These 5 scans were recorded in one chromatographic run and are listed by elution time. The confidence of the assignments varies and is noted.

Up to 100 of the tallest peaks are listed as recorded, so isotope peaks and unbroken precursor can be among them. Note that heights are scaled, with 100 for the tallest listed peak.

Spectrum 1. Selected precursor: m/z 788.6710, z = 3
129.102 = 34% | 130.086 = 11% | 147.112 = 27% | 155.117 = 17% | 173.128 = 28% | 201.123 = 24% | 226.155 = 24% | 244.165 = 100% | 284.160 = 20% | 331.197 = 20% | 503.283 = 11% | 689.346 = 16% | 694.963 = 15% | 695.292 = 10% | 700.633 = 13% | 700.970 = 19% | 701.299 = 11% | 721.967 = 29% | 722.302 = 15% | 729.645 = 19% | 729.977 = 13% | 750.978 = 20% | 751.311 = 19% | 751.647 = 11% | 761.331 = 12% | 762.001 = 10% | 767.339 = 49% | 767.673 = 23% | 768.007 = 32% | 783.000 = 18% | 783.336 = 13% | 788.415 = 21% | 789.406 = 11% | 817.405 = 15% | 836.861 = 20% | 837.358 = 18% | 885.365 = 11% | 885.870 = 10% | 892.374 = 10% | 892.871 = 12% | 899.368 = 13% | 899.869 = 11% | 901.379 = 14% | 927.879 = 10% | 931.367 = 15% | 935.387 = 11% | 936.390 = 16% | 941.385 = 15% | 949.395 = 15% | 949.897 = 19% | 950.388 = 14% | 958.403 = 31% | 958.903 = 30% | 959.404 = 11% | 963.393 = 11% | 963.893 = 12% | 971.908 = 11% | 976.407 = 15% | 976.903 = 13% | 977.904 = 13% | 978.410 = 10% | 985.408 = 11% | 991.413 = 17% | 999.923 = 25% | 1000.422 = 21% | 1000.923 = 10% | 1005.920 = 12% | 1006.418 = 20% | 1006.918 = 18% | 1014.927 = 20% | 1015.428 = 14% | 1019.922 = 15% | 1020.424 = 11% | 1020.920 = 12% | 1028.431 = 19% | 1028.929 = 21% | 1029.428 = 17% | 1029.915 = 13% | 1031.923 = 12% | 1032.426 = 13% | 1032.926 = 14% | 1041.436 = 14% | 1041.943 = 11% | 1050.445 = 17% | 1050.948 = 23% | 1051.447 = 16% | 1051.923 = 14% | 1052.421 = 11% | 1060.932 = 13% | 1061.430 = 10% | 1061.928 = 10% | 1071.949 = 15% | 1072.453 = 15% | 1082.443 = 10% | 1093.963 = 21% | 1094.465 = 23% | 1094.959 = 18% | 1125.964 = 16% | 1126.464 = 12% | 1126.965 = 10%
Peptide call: LSTM[+15.9949]NESNC[+57.0215]ITLEQGEATSPK, carrying a calcium ion in place of two protons (+37.947 Da) at an undetermined site, strong
Fragment matches: 244.165 is y2, 767.339 is precursor-CH4SO+++, 129.102 is y1-H2O, 768.007 is precursor-CH4SO+++ 2nd isotope, 958.403 is y17++, 958.903 is y17++ isotope, 721.967 is y19+++, 173.128 is a2, 147.112 is y1, 999.923 is y18-CH4SO++, 201.123 is b2, 226.155 is y2-H2O, 767.673 is precursor-CH4SO+++ isotope, 1094.465 is y20-CH4SO++ isotope, 1050.948 is y19-CH4SO++ isotope, 1000.422 is y18-CH4SO++ isotope, 1093.963 is y20-CH4SO++, 331.197 is y3, 750.978 is y20+++, 284.160 is b3-H2O, 751.311 is y20+++ isotope, 949.897 is y17-H2O++ isotope, 783.000 is precursor-NH3+++, 1094.959 is y20-CH4SO++ 2nd isotope, 1050.445 is y19-CH4SO++, 1051.447 is y19-CH4SO++ 2nd isotope, 1125.964 is y20++, 689.346 is y7, 817.405 is y8, 949.395 is y17-H2O++, 722.302 is y19+++ isotope, 901.379 is y16++, 1032.926 is y18++ 2nd isotope, 783.336 is precursor-NH3+++ isotope, 1032.426 is y18++ isotope, 1031.923 is y18++, 892.871 is y16-H2O++ isotope, 1126.464 is y20++ isotope, 751.647 is y20+++ 2nd isotope, 959.404 is y17++ 2nd isotope, 503.283 is y5, 130.086 is y1-NH3, 892.374 is y16-H2O++, 1000.923 is y18-CH4SO++ 2nd isotope, 1126.965 is y20++ 2nd isotope, 1082.443 is y19++

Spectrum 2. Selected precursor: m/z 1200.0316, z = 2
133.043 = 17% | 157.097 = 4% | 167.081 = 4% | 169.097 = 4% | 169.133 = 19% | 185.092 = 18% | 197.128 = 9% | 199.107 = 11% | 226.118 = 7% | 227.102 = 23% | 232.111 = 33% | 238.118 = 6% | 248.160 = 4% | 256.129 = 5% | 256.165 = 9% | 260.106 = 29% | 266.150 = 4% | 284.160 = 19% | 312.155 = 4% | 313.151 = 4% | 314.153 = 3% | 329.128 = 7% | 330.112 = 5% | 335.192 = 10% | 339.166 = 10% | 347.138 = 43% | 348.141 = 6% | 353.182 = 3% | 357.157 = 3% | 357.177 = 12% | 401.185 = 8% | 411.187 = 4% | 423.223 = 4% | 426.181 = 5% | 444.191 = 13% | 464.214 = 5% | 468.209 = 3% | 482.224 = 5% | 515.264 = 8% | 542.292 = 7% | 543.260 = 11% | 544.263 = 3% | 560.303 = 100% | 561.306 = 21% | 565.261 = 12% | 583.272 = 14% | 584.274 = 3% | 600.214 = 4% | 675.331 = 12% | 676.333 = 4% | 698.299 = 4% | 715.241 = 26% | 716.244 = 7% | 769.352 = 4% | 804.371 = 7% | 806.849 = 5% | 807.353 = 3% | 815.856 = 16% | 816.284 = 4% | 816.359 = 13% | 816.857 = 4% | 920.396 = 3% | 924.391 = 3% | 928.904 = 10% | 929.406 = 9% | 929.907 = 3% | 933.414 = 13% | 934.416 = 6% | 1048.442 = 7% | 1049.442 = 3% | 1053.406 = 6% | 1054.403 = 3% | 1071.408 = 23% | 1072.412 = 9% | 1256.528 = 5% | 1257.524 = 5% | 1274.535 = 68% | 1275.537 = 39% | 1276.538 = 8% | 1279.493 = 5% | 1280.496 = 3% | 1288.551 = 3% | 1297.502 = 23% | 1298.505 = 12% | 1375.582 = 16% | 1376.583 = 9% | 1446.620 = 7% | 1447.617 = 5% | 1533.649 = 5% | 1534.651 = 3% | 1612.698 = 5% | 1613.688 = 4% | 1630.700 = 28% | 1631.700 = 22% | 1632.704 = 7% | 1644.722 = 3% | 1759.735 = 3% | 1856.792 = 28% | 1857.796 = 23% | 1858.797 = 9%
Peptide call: none found

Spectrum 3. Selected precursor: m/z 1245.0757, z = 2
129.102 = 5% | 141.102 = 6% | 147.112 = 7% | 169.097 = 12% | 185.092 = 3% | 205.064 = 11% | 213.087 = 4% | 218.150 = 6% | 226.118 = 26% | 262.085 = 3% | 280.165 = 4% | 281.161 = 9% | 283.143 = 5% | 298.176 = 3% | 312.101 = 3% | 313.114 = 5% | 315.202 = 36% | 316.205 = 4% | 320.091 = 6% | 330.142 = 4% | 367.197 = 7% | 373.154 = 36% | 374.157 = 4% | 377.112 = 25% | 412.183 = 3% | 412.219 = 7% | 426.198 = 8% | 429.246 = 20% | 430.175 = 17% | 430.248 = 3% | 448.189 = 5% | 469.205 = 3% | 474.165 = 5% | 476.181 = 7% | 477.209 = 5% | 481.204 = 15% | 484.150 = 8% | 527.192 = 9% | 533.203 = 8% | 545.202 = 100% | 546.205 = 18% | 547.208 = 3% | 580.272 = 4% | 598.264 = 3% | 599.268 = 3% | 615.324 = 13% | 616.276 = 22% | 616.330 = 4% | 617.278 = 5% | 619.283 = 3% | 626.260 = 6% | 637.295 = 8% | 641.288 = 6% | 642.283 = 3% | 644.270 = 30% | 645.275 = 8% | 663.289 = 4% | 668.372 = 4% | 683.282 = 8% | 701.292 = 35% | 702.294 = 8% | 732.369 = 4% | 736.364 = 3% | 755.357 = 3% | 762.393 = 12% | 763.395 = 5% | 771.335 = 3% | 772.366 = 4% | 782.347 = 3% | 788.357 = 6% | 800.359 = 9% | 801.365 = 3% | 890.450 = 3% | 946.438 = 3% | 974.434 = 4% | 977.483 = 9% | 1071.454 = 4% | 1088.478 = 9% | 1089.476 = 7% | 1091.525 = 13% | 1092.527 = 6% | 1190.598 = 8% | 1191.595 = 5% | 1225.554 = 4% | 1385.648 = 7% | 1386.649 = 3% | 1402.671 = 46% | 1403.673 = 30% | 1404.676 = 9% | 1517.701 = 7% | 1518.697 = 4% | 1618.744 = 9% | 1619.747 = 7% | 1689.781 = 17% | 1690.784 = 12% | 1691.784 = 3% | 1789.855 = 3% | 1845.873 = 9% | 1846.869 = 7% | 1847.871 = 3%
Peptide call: [+26.0157]-AAGM[+15.9949]GDVGVATDPDVNSQFWNPAK, strong
Fragment matches: 545.202 is b6, 1402.671 is y12, 373.154 is b4, 315.202 is y3, 701.292 is b8, 644.270 is b7, 1403.673 is y12 isotope, 226.118 is b3, 377.112 is int. GM[+15.9949]GD, 616.276 is a7, 429.246 is y4, 546.205 is b6 isotope, 430.175 is b5, 1689.781 is y15, 481.204 is b6-CH4SO, 1091.525 is y9, 615.324 is y5, 762.393 is y6, 1690.784 is y15 isotope, 169.097 is b2, 205.064 is int. GM[+15.9949], 527.192 is b6-H2O, 1618.744 is y14, 1404.676 is y12 2nd isotope, 977.483 is y8, 800.359 is b9, 1845.873 is y17, 645.275 is b7 isotope, 1190.598 is y10, 637.295 is b8-CH4SO, 702.294 is b8 isotope, 426.198 is int. PDVN, 683.282 is b8-H2O, 1846.869 is y17 isotope, 412.219 is y4-NH3, 1385.648 is y12-NH3, 147.112 is y1, 1517.701 is y13, 1619.747 is y14 isotope, 141.102 is a2, 641.288 is int. PDVNSQ, 1092.527 is y9 isotope, 218.150 is y2, 320.091 is int. M[+15.9949]GD, 626.260 is b7-H2O, 129.102 is y1-H2O, 763.395 is y6 isotope, 477.209 is int. NSQF, 617.278 is a7 isotope, 1191.595 is y10 isotope, 580.272 is b7-CH4SO, 374.157 is b4 isotope, 772.366 is a9, 213.087 is int. DP, 1518.697 is y13 isotope, 330.142 is int. NSQ, 616.330 is y5 isotope, 316.205 is y3 isotope, 298.176 is y3-NH3, 262.085 is int. GM[+15.9949]G, 736.364 is b9-CH4SO, 430.248 is y4 isotope, 1847.871 is y17 2nd isotope, 801.365 is b9 isotope, 782.347 is b9-H2O, 1386.649 is y12-NH3 isotope, 1691.784 is y15 2nd isotope, 185.092 is int. DP-CO, 890.450 is y7, 547.208 is b6 2nd isotope

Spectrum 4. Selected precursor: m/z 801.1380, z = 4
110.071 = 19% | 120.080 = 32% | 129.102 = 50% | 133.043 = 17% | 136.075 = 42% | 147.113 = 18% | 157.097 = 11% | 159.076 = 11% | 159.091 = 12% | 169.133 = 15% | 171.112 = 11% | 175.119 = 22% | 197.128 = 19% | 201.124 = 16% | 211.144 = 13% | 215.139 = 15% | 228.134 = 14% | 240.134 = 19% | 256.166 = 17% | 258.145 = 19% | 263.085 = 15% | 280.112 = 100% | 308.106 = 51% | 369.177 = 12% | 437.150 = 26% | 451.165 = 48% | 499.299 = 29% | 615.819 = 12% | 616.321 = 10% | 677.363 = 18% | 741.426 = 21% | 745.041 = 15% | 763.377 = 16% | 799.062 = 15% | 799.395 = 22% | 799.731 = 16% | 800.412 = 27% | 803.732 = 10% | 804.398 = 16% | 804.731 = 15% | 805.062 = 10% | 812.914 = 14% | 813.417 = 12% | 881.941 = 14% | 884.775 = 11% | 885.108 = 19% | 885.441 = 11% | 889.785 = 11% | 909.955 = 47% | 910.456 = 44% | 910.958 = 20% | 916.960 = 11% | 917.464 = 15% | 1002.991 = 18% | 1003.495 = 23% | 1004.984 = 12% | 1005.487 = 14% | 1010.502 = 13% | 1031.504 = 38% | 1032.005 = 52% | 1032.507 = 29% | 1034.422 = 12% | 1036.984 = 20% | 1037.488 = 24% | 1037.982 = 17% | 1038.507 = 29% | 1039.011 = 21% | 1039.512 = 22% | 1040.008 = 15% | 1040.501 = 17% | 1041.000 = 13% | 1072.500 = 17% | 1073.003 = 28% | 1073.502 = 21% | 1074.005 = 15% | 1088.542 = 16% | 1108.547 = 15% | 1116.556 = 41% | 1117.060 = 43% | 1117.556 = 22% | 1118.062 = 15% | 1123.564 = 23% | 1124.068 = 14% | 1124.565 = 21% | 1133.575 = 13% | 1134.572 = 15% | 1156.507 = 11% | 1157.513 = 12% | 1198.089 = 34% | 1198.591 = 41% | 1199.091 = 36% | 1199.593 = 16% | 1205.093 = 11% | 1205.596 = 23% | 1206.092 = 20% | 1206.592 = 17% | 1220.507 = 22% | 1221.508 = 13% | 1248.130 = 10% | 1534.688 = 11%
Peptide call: C[+57.0215]FE[+14.0157]VSAVYGLGWGHVFNHRDDLEPINR, strong
Fragment matches: 280.112 is a2, 1032.005 is y17++ isotope, 308.106 is b2, 451.165 is b3, 909.955 is y15++, 910.456 is y15++ isotope, 1117.060 is y19++ isotope, 136.075 is imm. Y, 1116.556 is y19++, 1198.591 is y20++ isotope, 1031.504 is y17++, 1199.091 is y20++ 2nd isotope, 1198.089 is y20++, 120.080 is imm. F, 1032.507 is y17++ 2nd isotope, 499.299 is y4, 1003.495 is y16++ isotope, 1117.556 is y19++ 2nd isotope, 175.119 is y1, 799.395 is y20+++ isotope, 741.426 is y6, 910.958 is y15++ 2nd isotope, 240.134 is int. VSA-H2O, 258.145 is int. VSA, 110.071 is imm. H, 885.108 is y23+++ isotope, 1002.991 is y16++, 133.043 is a1, 1199.593 is y20++ 3rd isotope, 763.377 is y12++, 804.398 is y13-NH3++, 799.731 is y20+++ 2nd isotope, 799.062 is y20+++, 1118.062 is y19++ 3rd isotope, 812.914 is y13++, 228.134 is int. IN, 211.144 is int. PI, 813.417 is y13++ isotope, 159.091 is imm. W, 885.441 is y23+++ 2nd isotope, 159.076 is int. SA, 171.112 is int. AV, 884.775 is y23+++

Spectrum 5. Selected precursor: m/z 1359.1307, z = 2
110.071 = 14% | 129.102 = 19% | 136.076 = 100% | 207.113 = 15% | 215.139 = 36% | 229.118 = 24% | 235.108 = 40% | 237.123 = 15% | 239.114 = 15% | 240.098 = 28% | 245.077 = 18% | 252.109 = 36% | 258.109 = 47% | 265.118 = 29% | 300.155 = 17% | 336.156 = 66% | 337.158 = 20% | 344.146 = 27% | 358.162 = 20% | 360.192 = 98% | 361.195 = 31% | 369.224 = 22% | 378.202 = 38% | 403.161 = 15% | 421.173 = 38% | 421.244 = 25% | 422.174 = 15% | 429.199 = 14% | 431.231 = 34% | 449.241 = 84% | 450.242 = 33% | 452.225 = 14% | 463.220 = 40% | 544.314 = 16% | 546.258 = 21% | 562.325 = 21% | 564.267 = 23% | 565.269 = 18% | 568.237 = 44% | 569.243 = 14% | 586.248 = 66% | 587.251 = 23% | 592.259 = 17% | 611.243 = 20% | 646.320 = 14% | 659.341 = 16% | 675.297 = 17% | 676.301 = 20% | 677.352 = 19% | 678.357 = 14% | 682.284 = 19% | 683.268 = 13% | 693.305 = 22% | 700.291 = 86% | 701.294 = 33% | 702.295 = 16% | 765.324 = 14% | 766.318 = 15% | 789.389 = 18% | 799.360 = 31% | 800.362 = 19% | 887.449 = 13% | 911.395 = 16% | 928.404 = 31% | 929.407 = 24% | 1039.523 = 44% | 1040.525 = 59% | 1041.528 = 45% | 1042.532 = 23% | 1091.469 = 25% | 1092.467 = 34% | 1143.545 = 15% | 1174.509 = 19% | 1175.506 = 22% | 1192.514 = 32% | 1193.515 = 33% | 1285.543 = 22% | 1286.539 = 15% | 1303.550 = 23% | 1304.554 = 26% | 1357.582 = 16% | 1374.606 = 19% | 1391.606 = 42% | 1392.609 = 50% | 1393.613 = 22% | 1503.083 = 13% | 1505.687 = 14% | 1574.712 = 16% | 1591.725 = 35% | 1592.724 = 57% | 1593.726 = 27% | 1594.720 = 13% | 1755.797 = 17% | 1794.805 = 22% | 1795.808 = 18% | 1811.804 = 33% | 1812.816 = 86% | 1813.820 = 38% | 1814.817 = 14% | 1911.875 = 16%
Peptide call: LTYALDEVGYSIAQ[+0.9840]TYEVNHTEEA, moderate; or LTYALDEVGYSIAQTYEVNHTEEA as its M+1 isotope, very weak
A deamidated peptide is hard to tell from a heavier isotope of the unmodified one.
Fragment matches for the first candidate: 136.076 is imm. Y, 360.192 is b3-H2O, 700.291 is y6, 1812.816 is y16, 449.241 is b4, 336.156 is int. TYA, 586.248 is y5, 1592.724 is y14, 1392.609 is y12, 568.237 is y5-H2O, 463.220 is int. YALD, 235.108 is int. YA, 1813.820 is y16 isotope, 378.202 is b3, 215.139 is b2, 252.109 is int. NH, 431.231 is b4-H2O, 1092.467 is y9 isotope, 701.294 is y6 isotope, 1193.515 is y10 isotope, 450.242 is b4 isotope, 1192.514 is y10, 928.404 is y8, 799.360 is y7, 361.195 is b3-H2O isotope, 265.118 is int. TY, 344.146 is int. DEV, 1593.726 is y14 isotope, 1304.554 is y11-NH3, 1091.469 is y9, 421.244 is a4, 929.407 is y8 isotope, 229.118 is int. LD, 1303.550 is y11-H2O, 587.251 is y5 isotope, 1794.805 is y16-H2O, 1393.613 is y12 isotope, 1175.506 is y10-NH3, 562.325 is b5, 358.162 is int. LDE, 337.158 is int. TYA isotope, 677.352 is b6, 1174.509 is y10-H2O, 800.362 is y7 isotope, 1374.606 is y12-H2O, 682.284 is y6-H2O, 1795.808 is y16-H2O isotope, 245.077 is int. DE, 1755.797 is y15, 300.155 is int. ALD, 1574.712 is y14-H2O, 1911.875 is y17, 659.341 is b6-H2O, 544.314 is b5-H2O, 702.295 is y6 2nd isotope, 207.113 is int. YA-CO, 237.123 is int. TY-CO, 239.114 is int. HT, 569.243 is y5-H2O isotope, 110.071 is imm. H, 452.225 is int. VNHT, 429.199 is int. ALDE, 1814.817 is y16 2nd isotope, 1505.687 is y13, 678.357 is b6 isotope, 1594.720 is y14 2nd isotope, 887.449 is b8-H2O, 683.268 is y6-NH3

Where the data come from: Sample from Prevotella intermedia ATCC 25611 = DSM 20706. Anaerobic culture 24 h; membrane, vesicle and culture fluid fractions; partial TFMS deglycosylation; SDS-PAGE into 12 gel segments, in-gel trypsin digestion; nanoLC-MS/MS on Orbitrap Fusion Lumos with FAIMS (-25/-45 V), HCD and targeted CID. Recorded for this sample: strain: ATCC 25611; medium: brain-heart infusion and tryptic soy broth with hemin, vitamin K and cysteine; time: 24 h growth. Proteolysis was carried out with trypsin. For these measurements the instrument was Orbitrap Fusion Lumos.